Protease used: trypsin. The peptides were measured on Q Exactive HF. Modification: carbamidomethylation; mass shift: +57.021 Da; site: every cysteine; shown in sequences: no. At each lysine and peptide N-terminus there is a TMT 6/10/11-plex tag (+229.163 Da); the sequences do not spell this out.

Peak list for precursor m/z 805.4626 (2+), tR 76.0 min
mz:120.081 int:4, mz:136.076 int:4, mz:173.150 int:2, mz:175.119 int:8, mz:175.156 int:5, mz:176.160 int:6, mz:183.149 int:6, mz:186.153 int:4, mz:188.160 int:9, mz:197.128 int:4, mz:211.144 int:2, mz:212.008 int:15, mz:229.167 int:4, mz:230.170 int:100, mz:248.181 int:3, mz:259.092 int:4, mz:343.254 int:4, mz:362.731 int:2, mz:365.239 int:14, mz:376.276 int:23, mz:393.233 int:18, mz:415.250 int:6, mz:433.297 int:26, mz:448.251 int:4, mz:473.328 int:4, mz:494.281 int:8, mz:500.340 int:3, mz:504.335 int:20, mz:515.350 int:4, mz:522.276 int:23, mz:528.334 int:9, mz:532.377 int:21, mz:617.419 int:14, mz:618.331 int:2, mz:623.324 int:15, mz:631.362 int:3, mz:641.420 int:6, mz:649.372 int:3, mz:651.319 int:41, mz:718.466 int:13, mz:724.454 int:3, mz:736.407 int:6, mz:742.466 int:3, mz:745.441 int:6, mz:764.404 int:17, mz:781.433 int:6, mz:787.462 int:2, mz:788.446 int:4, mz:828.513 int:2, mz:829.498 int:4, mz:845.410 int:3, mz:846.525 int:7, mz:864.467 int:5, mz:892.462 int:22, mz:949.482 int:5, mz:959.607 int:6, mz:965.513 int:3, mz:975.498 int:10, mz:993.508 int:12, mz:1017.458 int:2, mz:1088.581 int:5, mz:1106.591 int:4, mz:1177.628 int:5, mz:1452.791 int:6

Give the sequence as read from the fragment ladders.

For the precursor at m/z 805.4626 in charge state 2+, the neutral mass is 1608.911 Da.

y fragments, read from the C-terminus, starting with one water and one proton (19.018):
y1 376.276: +357.258 = K(+229.16)
y2 433.297: +57.021 = G
y3 504.335: +71.038 = A
y4 617.419: +113.084 = L/I
y5 718.466: +101.047 = T
y6 846.525: +128.059 = Q
y7 959.607: +113.082 = L/I
From the end of the y ladder to the whole peptide (MH+): 650.31 = an unassigned stretch

b ladder, read from the N-terminal end, beginning with a proton (1.007):
b1 393.233: +392.226 = Y with the terminal +229.16
b2 522.276: +129.043 = E
b3 651.319: +129.043 = E
b4 764.404: +113.085 = L/I
b5 892.462: +128.058 = Q
b6 993.508: +101.046 = T
b7 1106.591: +113.083 = L/I
b8 1177.628: +71.037 = A
MH+ less water exceeds the last b ion by 414.28, corresponding to perhaps G + K(+229.16) (order unknown)

Match = YEELQTLAGK, mass (calc.) = 1608.913 Da. The steps do not tell L from I, so the letters chosen there are not shown by the ladders.

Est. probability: 99%
Peak labels:
* 376.276 = y1
* 433.297 = y2
* 504.335 = y3
* 617.419 = y4
* 718.466 = y5
* 846.525 = y6
* 959.607 = y7
* 393.233 = b1
* 522.276 = b2
* 651.319 = b3
* 764.404 = b4
* 892.462 = b5
* 993.508 = b6
* 1106.591 = b7
* 1177.628 = b8
* 828.513 = y6-H2O
* 829.498 = y6-NH3
* 415.250 = y6-NH3++
* 975.498 = b6-H2O
* 1088.581 = b7-H2O
* 365.239 = a1
* 494.281 = a2
* 623.324 = a3
* 736.407 = a4
* 864.467 = a5
* 965.513 = a6
* 259.092 = int EE
* 136.076 = imm. Y
* 230.170 = whole tag